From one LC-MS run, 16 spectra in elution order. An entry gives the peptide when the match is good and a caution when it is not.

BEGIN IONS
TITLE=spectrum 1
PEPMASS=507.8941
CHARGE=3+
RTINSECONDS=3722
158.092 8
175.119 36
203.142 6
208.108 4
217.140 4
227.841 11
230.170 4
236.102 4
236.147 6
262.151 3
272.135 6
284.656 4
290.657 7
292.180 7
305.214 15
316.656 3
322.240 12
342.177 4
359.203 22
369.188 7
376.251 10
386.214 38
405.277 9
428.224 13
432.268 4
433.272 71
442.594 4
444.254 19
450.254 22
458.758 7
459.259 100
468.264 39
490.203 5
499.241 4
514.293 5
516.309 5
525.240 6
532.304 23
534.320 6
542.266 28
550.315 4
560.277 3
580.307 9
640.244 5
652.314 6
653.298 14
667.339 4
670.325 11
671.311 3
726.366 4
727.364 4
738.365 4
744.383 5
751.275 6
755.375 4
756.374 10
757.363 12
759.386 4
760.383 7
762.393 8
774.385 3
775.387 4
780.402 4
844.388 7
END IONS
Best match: (tmtpro)-QM(ox)SSQNS(ph)PSR (prob. 98%)
Mods: a TMTpro tag on the N-terminus, oxidation on M2 and phosphorylation on S7 | Precursor mass error: -0.7 ppm | Bonds covered: 7 of 9
Assigned peaks:
433.272  b_1
175.119  y_1
542.266  y_5-H3PO4
359.203  y_3
305.214  intact tag
428.224  y_4-H3PO4
757.363  y_7-H3PO4
670.325  y_6-H3PO4
580.307  b_2
405.277  a_1
158.092  y_1-NH3
844.388  y_8-H3PO4
751.275  y_6-NH3
516.309  b_2-CH4SO
640.244  y_5
342.177  y_3-NH3
667.339  b_3
262.151  y_2

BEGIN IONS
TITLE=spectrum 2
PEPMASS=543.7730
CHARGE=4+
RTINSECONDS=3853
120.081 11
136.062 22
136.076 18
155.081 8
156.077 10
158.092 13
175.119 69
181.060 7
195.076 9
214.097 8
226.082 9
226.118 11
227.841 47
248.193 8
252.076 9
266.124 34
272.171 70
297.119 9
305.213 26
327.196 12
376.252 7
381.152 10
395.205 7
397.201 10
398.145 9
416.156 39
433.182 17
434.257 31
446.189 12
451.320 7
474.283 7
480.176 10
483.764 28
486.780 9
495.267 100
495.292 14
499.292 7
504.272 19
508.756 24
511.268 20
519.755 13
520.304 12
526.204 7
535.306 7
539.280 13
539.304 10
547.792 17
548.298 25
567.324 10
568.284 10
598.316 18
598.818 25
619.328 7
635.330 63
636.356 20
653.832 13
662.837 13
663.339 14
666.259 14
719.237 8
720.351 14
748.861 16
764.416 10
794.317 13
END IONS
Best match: (tmtpro)-ENQGDETQGQQPPQRR (prob. 99%)
Mods: a TMTpro tag on the N-terminus | Precursor mass error: -0.5 ppm | Bonds covered: 10 of 15
Assigned peaks:
175.119  y_1
434.257  b_1
483.764  y_8²⁺
305.213  intact tag
548.298  b_2
598.818  y_10²⁺ M+1
636.356  y_5-NH3
598.316  y_10²⁺
547.792  y_9²⁺
748.861  y_13²⁺
663.339  y_11²⁺ M+1
720.351  y_12²⁺
662.837  y_11²⁺
158.092  y_1-NH3
653.832  y_11-H2O²⁺
327.196  y_5²⁺
520.304  a_2
539.304  y_4-NH3
764.416  y_6-NH3

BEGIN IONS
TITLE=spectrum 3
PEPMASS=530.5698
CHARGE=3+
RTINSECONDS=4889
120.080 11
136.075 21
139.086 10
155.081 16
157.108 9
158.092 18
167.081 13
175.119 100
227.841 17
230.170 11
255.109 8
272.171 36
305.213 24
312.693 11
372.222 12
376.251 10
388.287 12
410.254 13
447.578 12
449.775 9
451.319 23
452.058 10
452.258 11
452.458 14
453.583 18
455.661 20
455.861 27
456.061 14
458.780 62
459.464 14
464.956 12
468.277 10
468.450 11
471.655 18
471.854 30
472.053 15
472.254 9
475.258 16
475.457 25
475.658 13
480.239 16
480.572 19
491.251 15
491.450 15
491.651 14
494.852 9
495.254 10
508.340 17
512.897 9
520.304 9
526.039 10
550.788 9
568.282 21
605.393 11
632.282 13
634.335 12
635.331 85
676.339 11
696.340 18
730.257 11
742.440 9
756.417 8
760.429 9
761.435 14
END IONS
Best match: (tmtpro)-ASGDPGASGM(ox)S(ph)PR (prob. 90%) or (tmtpro)-ASGDPGAS(ph)GM(ox)SPR (prob. 5%)
Mods: a TMTpro tag on the N-terminus, oxidation on M10 and phosphorylation on S11 | Precursor mass error: -0.1 ppm | Bonds covered: 6 of 12
Assigned peaks (first sequence):
175.119  y_1
635.331  b_4
272.171  y_2
305.213  intact tag
158.092  y_1-NH3
632.282  y_6-H3PO4
730.257  y_6
376.251  b_1
520.304  b_3
157.108  y_1-H2O

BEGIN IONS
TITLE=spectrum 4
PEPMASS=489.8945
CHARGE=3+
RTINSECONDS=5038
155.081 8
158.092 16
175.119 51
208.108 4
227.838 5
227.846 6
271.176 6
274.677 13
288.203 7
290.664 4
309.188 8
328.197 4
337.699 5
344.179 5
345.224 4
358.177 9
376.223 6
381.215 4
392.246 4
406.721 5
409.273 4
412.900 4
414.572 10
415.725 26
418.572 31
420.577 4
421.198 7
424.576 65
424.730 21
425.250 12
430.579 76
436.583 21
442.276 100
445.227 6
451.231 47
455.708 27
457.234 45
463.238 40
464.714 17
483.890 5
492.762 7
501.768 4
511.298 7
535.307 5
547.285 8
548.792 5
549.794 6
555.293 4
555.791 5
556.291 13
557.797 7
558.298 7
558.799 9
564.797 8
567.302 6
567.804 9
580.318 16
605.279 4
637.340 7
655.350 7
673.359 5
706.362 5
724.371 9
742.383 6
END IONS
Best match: (tmtpro)-SRS(ph)GSS(ph)PGLR (prob. 80%) or (tmtpro)-S(ph)RSGSS(ph)PGLR (prob. 15%)
Assigned peaks (first sequence):
442.276  y_4
175.119  y_1
457.234  precursor-H3PO4³⁺
464.714  b_6-H3PO4²⁺
158.092  y_1-NH3
274.677  b_2²⁺
425.250  y_4-NH3
358.177  b_3²⁺
309.188  b_3-H3PO4²⁺
655.350  y_7-H3PO4
421.198  b_5-H2O²⁺
511.298  y_5-H3PO4
288.203  y_2
271.176  y_2-NH3
337.699  b_4-H3PO4²⁺
483.890  precursor-H2O³⁺
345.224  y_3
328.197  y_3-NH3
381.215  b_5-H3PO4²⁺
392.246  b_1

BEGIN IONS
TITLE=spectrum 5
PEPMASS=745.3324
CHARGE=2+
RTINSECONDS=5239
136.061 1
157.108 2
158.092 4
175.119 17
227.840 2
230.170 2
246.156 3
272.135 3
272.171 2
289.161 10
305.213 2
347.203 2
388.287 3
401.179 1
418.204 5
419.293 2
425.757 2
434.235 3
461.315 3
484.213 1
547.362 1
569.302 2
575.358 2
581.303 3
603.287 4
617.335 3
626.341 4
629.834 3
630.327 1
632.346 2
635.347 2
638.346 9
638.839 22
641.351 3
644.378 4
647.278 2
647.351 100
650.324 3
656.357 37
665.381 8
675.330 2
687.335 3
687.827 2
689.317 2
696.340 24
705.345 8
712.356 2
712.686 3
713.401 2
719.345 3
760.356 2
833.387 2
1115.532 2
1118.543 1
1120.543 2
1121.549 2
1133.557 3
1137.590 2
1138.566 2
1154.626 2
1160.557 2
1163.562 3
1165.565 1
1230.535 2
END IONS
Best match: (tmtpro)-RNS(ph)S(ph)FSTAR (prob. 99%)
Mods: a TMTpro tag on the N-terminus, phosphorylation on S3 and phosphorylation on S4 | Precursor mass error: +3.6 ppm | Bonds covered: 7 of 8
Assigned peaks:
696.340  precursor-H3PO4²⁺
175.119  y_1
644.378  b_3-H3PO4
158.092  y_1-NH3
581.303  y_5
650.324  y_6-H3PO4
246.156  y_2
461.315  b_1
434.235  y_4
347.203  y_3
305.213  intact tag
157.108  y_1-H2O
575.358  b_2
547.362  a_2

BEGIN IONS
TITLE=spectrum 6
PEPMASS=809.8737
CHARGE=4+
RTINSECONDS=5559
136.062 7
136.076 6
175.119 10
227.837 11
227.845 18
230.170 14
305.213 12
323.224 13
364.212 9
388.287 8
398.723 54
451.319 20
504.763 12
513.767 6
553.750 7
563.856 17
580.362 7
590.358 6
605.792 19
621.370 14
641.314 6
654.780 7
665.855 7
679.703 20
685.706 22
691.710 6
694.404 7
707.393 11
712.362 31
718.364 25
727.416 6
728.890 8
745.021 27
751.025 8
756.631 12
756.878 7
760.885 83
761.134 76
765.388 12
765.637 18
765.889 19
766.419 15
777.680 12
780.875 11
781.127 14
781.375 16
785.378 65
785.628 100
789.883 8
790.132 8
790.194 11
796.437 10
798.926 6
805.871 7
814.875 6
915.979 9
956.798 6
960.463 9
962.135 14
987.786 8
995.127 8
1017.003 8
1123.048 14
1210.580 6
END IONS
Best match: (tmtpro)-REHS(ph)PDSDAYNS(ph)GDDK(tmtpro)NEK(tmtpro) (prob. 99%)
Mods: a TMTpro tag on the N-terminus, phosphorylation on S4, phosphorylation on S12, a TMTpro tag on K16 and a TMTpro tag on K19 | Precursor mass error: +0.5 ppm | Bonds covered: 10 of 18
Assigned peaks:
785.628  precursor-H3PO4⁴⁺ M+1
785.378  precursor-H3PO4⁴⁺
398.723  b_4-H3PO4²⁺
451.319  y_1
605.792  b_8-H3PO4²⁺
563.856  y_4²⁺
621.370  y_5²⁺
1123.048  y_15-H3PO4²⁺
305.213  intact tag
504.763  b_6-H3PO4²⁺
707.393  y_7²⁺
796.437  b_4-H3PO4
364.212  b_3²⁺
915.979  y_11-H3PO4²⁺
1017.003  y_13-H3PO4²⁺
694.404  y_3
580.362  y_2
654.780  b_8²⁺
553.750  b_6²⁺
641.314  b_9-H3PO4²⁺
1210.580  b_8-H3PO4
727.416  b_3
590.358  b_2
798.926  y_9-H3PO4²⁺
136.076  immonium Y

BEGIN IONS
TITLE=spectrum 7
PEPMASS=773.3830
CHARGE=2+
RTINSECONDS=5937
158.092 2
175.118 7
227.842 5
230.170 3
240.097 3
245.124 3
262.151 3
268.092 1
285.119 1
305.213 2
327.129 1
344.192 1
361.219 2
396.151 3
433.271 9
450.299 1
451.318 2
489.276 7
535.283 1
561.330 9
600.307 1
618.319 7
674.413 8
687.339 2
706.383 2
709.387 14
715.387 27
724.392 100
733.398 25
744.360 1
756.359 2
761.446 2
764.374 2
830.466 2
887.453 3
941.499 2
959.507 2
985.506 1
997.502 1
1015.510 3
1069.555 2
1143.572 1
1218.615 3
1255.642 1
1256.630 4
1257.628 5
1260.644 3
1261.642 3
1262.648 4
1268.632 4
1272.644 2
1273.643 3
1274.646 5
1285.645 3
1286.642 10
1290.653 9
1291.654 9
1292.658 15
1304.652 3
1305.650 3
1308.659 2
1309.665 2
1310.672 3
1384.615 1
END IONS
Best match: (tmtpro)-QQLSS(ph)EQVSR (prob. 99%)
Mods: a TMTpro tag on the N-terminus and phosphorylation on S5 | Precursor mass error: -0.4 ppm | Bonds covered: 9 of 9
Assigned peaks:
724.392  precursor-H3PO4²⁺
433.271  b_1
561.330  b_2
674.413  b_3
489.276  y_4
175.118  y_1
618.319  y_5
1015.510  y_9-H3PO4
887.453  y_8-H3PO4
262.151  y_2
245.124  y_2-NH3
830.466  b_5-H3PO4
158.092  y_1-NH3
361.219  y_3
305.213  intact tag
764.374  precursor-H2O²⁺
761.446  b_4
959.507  b_6-H3PO4
687.339  y_6-H3PO4
344.192  y_3-NH3
600.307  y_5-H2O

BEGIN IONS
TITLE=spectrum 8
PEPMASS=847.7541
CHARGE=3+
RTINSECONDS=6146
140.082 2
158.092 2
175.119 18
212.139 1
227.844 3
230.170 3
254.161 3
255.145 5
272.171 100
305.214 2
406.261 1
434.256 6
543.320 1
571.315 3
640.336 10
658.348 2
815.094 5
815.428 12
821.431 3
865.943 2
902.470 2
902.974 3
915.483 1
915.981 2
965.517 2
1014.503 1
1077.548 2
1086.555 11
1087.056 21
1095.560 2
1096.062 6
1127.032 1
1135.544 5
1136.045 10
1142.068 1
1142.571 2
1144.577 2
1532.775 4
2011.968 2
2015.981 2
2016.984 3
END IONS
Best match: (tmtpro)-EHS(ph)PSESEK(tmtpro)EVVGADPR (prob. 55%) or (tmtpro)-EHSPS(ph)ESEK(tmtpro)EVVGADPR (prob. 15%) or (tmtpro)-EHSPSES(ph)EK(tmtpro)EVVGADPR (prob. 15%)
Assigned peaks (first sequence):
272.171  y_2
1087.056  b_15-H3PO4²⁺ M+1
175.119  y_1
815.428  precursor-H3PO4³⁺ M+1
1086.555  b_15-H3PO4²⁺
1136.045  b_15²⁺ M+1
640.336  b_3-H3PO4
434.256  b_1
255.145  y_2-NH3
1135.544  b_15²⁺
815.094  precursor-H3PO4³⁺
902.974  y_14²⁺ M+1
254.161  y_2-H2O
571.315  b_2
902.470  y_14²⁺
158.092  y_1-NH3
865.943  b_10-H3PO4²⁺
305.214  intact tag
915.981  b_11-H3PO4²⁺ M+1
406.261  a_1
543.320  a_2
915.483  b_11-H3PO4²⁺
1127.032  b_15-NH3²⁺

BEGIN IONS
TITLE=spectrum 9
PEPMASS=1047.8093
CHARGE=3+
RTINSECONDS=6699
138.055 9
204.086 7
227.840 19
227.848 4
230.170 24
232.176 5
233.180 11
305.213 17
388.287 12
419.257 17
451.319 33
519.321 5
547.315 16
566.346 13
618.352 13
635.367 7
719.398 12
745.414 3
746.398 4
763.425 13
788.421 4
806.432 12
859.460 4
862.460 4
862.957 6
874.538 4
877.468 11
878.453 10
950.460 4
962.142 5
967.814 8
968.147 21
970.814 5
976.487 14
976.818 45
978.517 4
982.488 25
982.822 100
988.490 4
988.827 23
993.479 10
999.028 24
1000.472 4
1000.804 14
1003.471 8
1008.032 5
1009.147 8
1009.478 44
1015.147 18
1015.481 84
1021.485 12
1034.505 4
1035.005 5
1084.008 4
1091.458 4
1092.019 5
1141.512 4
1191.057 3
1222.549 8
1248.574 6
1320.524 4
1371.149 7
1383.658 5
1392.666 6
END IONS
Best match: (tmtpro)-NQATSATS(ph)EK(tmtpro)DNDDDQS(ph)DK(tmtpro) (prob. 95%)
Mods: a TMTpro tag on the N-terminus, phosphorylation on S8, a TMTpro tag on K10, phosphorylation on S17 and a TMTpro tag on K19 | Precursor mass error: +1.7 ppm | Bonds covered: 11 of 18
Assigned peaks:
451.319  y_1
1015.147  precursor-H3PO4³⁺
305.213  intact tag
419.257  b_1
547.315  b_2
618.352  b_3
566.346  y_2
763.425  y_4-H3PO4
719.398  b_4
806.432  b_5
877.468  b_6
878.453  y_5-H3PO4
993.479  y_6-H3PO4
1222.549  y_8-H3PO4
635.367  y_3-H3PO4
862.957  b_11-H3PO4²⁺ M+1
519.321  a_2
1035.005  b_14-H3PO4²⁺ M+1
1092.019  b_15-H3PO4²⁺
978.517  b_7
788.421  b_5-H2O
859.460  b_6-H2O
1320.524  y_8
1034.505  b_14-H3PO4²⁺
1091.458  y_6
862.460  b_11-H3PO4²⁺

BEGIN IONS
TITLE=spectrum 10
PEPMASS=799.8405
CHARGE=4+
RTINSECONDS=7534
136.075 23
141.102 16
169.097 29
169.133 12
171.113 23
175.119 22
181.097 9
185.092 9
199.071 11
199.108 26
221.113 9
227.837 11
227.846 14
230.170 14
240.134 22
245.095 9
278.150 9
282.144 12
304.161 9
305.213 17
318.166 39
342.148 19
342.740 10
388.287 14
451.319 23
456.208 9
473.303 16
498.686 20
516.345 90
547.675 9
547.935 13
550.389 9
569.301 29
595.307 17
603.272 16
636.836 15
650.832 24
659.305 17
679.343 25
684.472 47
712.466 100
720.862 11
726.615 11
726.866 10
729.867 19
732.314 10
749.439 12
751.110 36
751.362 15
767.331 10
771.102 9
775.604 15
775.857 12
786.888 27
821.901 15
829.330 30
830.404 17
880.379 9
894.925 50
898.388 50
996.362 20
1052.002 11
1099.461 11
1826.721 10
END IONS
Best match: (tmtpro)-RGPNYTSGYGTNSELSNPS(ph)ETES(ph)ER (prob. 80%) or (tmtpro)-RGPNYTSGYGTNSELSNPS(ph)ET(ph)ESER (prob. 15%)
Assigned peaks (first sequence):
894.925  b_14²⁺
569.301  b_8²⁺
786.888  b_12²⁺
679.343  b_10²⁺
650.832  b_9²⁺
136.075  immonium Y
175.119  y_1
498.686  y_8-H3PO4²⁺
996.362  y_8-H3PO4
729.867  b_11²⁺
830.404  b_13²⁺
305.213  intact tag
603.272  y_5-H3PO4
720.862  b_11-H2O²⁺
1052.002  b_17²⁺
732.314  y_6-H3PO4
547.675  y_8²⁺
304.161  y_2

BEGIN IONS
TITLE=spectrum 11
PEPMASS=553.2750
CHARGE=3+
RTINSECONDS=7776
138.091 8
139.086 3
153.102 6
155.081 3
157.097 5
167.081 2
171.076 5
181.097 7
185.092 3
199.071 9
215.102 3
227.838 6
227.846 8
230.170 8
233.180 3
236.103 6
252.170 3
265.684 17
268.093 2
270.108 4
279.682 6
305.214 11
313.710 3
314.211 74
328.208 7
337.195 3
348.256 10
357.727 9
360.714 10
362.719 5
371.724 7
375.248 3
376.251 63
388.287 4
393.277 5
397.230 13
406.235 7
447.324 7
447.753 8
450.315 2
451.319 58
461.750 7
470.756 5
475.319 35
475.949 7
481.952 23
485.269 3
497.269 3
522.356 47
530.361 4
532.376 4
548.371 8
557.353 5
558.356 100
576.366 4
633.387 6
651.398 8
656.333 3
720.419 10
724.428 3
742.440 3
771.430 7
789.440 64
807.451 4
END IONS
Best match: (tmtpro)-AVT(ph)PSS(ph)EAK(tmtpro) (prob. 98%)
Mods: a TMTpro tag on the N-terminus, phosphorylation on T3, phosphorylation on S6 and a TMTpro tag on K9 | Precursor mass error: +0.6 ppm | Bonds covered: 6 of 8
Assigned peaks:
558.356  b_3-H3PO4
376.251  b_1
451.319  y_1
522.356  y_2
475.319  b_2
305.214  intact tag
720.419  y_4-H3PO4
348.256  a_1
360.714  y_4-H3PO4²⁺
651.398  y_3
447.324  a_2
633.387  y_3-H2O
157.097  int PS-CO
807.451  y_5-H3PO4
656.333  b_3
185.092  int PS
742.440  b_5-H3PO4
167.081  int PS-H2O

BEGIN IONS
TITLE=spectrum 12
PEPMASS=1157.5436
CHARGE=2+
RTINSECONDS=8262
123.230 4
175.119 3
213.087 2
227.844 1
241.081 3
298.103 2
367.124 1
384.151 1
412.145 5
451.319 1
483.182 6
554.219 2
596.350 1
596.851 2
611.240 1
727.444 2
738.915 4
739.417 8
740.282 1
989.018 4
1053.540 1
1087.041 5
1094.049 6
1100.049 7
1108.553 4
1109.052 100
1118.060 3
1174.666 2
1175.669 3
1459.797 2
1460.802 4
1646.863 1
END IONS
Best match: (ac)-S(ph)EGNAAGEPSTPGGPRPLLTGAR (prob. 90%)
Mods: acetylation on the N-terminus and phosphorylation on S1 | Precursor mass error: -1.0 ppm | Bonds covered: 4 of 22
Assigned peaks:
483.182  b_5-H3PO4
412.145  b_4-H3PO4
738.915  y_15²⁺
1108.553  precursor-H3PO4²⁺
175.119  y_1
1175.669  y_12-NH3 M+1
241.081  b_2-H3PO4
1174.666  y_12-NH3
727.444  y_7
298.103  b_3-H3PO4
554.219  b_6-H3PO4
1459.797  y_15-NH3
596.851  y_12²⁺ M+1
596.350  y_12²⁺
611.240  b_7-H3PO4
740.282  b_8-H3PO4

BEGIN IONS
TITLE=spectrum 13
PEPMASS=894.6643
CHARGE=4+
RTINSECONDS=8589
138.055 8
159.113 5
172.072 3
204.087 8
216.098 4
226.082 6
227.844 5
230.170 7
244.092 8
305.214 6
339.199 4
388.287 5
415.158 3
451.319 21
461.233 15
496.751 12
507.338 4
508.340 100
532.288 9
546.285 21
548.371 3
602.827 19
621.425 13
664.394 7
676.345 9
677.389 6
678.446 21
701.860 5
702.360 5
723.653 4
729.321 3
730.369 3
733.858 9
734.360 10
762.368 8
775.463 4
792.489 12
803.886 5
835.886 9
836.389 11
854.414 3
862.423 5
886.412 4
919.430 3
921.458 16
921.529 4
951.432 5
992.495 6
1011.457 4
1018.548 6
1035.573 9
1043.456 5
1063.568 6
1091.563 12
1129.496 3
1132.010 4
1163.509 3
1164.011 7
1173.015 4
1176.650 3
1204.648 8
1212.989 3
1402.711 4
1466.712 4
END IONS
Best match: (tmtpro)-RTDEDAVLM(ox)DGM(ox)TES(ph)DTASVNENGLGK(tmtpro) (prob. 40%) or (tmtpro)-RTDEDAVLM(ox)DGM(ox)TESDTAS(ph)VNENGLGK(tmtpro) (prob. 35%) or (tmtpro)-RTDEDAVLM(ox)DGM(ox)TESDT(ph)ASVNENGLGK(tmtpro) (prob. 20%)
Assigned peaks (first sequence):
508.340  y_2
678.446  y_4
546.285  b_7²⁺
451.319  y_1
602.827  b_8²⁺
921.458  b_5
461.233  b_5²⁺
621.425  y_3
792.489  y_5
496.751  b_6²⁺
1091.563  b_7
836.389  b_12²⁺ M+1
734.360  b_10²⁺ M+1
733.858  b_10²⁺
676.345  b_9²⁺
1035.573  y_7
835.886  b_12²⁺
762.368  b_11²⁺
1204.648  b_8
244.092  int NE
677.389  b_3
992.495  b_6
226.082  int NE-H2O
305.214  intact tag
1063.568  a_7
1018.548  y_7-NH3
216.098  int NE-CO
921.529  y_6
775.463  y_5-NH3
886.412  b_13²⁺
1466.712  b_10
339.199  b_3²⁺
1402.711  b_10-CH4SO
415.158  int NENG
1176.650  a_8
172.072  int NG
1212.989  b_19-NH3²⁺

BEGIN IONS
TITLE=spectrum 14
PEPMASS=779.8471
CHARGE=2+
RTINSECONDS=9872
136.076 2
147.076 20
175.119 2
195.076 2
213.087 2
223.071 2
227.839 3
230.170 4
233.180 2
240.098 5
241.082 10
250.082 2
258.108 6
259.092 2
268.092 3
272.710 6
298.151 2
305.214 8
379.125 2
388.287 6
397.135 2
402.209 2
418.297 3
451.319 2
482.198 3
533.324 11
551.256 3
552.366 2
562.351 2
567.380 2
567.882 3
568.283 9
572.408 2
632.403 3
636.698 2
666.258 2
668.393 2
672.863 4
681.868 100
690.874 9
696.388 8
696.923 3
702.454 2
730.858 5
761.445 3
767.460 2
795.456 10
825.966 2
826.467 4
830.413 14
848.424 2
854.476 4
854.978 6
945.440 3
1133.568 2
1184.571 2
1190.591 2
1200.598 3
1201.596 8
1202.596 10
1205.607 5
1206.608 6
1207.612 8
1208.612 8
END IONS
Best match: (tmtpro)-LDYVPS(ph)S(ph)ASR (prob. 50%) or (tmtpro)-LDYVPS(ph)SAS(ph)R (prob. 35%)
Assigned peaks (first sequence):
533.324  b_2
795.456  b_4
696.388  b_3
305.214  intact tag
730.858  precursor-H3PO4²⁺
418.297  b_1
402.209  y_4-H3PO4
767.460  a_4
175.119  y_1
666.258  y_6-H3PO4
668.393  a_3
136.076  immonium Y

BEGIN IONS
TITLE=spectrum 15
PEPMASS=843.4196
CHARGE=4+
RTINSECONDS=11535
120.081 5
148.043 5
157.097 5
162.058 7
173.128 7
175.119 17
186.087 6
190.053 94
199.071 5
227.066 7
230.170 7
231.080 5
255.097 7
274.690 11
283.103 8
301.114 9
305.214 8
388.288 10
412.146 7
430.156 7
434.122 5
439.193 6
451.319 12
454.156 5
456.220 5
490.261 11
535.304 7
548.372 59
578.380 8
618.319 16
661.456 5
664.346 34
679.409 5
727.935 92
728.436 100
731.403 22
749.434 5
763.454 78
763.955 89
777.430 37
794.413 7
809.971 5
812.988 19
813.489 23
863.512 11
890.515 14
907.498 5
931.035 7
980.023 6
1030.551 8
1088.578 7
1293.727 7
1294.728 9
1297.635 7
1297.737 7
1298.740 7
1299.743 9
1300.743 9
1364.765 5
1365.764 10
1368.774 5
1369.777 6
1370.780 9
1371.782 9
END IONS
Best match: (tmtpro)-TEELIES(ph)PK(tmtpro)LES(ph)SEGEIIQTVDR (prob. 45%) or (tmtpro)-TEELIES(ph)PK(tmtpro)LESS(ph)EGEIIQTVDR (prob. 40%)
Assigned peaks (first sequence):
777.430  b_4
664.346  b_3
731.403  y_6
175.119  y_1
618.319  y_5
890.515  b_5
490.261  y_4
305.214  intact tag
1030.551  y_9
535.304  b_2
1088.578  b_7-H3PO4
749.434  a_4

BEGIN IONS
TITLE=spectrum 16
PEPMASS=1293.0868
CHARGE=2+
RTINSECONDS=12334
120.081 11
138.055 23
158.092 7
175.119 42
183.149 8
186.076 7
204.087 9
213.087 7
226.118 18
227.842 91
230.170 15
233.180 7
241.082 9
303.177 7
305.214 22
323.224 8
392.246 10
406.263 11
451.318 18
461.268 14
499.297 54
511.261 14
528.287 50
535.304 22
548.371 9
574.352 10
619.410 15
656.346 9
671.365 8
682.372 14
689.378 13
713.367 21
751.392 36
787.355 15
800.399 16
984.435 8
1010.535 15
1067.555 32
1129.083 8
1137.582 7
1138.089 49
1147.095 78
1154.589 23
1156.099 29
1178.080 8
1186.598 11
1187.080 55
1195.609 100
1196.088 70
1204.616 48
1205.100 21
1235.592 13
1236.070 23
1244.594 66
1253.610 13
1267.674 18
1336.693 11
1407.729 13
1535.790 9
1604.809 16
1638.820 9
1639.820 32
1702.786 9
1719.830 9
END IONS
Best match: (tmtpro)-TEFS(ph)PAAFEQEQLGS(ph)PQVR (prob. 90%)
Mods: a TMTpro tag on the N-terminus, phosphorylation on S4 and phosphorylation on S15 | Precursor mass error: +0.7 ppm | Bonds covered: 5 of 18
Assigned peaks:
499.297  y_4
175.119  y_1
751.392  b_4-H3PO4
535.304  b_2
305.214  intact tag
682.372  b_3
406.263  b_1
120.081  immonium F
1638.820  y_15-H3PO4
158.092  y_1-NH3
1137.582  b_8-H3PO4

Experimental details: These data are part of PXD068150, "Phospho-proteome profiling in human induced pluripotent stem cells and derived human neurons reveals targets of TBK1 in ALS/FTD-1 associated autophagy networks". The sample material stems from Homo sapiens. Enzymatic digestion was performed using trypsin. The technique used to fragment the peptides was HCD.